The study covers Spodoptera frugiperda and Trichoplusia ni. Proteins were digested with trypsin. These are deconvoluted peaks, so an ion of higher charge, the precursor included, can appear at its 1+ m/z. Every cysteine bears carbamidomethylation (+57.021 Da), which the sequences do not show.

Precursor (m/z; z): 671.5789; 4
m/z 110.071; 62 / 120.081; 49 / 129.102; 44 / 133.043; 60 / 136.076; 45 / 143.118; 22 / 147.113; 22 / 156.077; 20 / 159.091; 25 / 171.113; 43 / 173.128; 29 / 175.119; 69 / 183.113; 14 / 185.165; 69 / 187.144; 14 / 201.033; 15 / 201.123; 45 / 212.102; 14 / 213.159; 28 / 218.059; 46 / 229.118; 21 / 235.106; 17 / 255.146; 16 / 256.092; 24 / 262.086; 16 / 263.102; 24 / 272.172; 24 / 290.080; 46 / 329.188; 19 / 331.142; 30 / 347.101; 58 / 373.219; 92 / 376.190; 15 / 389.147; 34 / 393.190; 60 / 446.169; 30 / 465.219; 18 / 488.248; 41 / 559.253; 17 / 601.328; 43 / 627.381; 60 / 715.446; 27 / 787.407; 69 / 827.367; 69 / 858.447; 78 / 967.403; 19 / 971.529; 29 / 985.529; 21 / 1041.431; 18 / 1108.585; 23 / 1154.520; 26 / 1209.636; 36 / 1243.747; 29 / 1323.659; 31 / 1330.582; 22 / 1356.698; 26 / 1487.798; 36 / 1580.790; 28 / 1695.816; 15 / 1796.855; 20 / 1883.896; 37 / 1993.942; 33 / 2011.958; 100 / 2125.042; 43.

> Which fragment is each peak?
110.07 (immonium H), 120.08 (immonium F), 133.04 (immonium C(cam)), 143.12 (a2), 159.09 (immonium W), 171.11 (b2), 175.12 (y1), 185.17 (internal VI-CO), 201.12 (internal EV-CO), 213.16 (internal VI), 218.06 (internal GC), 229.12 (internal EV), 255.15 (y2-NH3), 262.09 (internal CE-CO), 272.17 (y2), 290.08 (internal CE), 331.14 (b3), 347.10 (internal GCE), 373.22 (y3), 389.15 (internal CEV), 446.17 (internal GCEV), 488.25 (y4), 559.25 (b5), 601.33 (y5), 787.41 (y6), 858.45 (y7), 971.53 (y8), 1108.59 (y9), 1209.64 (y10), 1356.70 (y11), 1580.79 (y13), 1695.82 (y14), 1796.86 (y15), 1883.90 (y16), 1993.94 (y18-H2O), 2011.96 (y18), 2125.04 (y19)

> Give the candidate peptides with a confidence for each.
* IGCEVIGASTDSHFTHLAWIN[+0.9840]TPR (confident)

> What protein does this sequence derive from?
thioredoxin-dependent peroxiredoxin (SFRICE_011143, A0A2H1VCM4, Spodoptera frugiperda), residues 223 to 246; it is shared, with other genes numbering 1.

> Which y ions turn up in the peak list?
y1, y2, y3, y4, y5, y6, y7, y8, y9, y10, y11, y13, y14, y15, y16, y18 and y19.

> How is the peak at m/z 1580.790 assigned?
That's y13 at m/z 1580.790, in other words the last 13 residues (SHFTHLAWINTPR), charge 1+.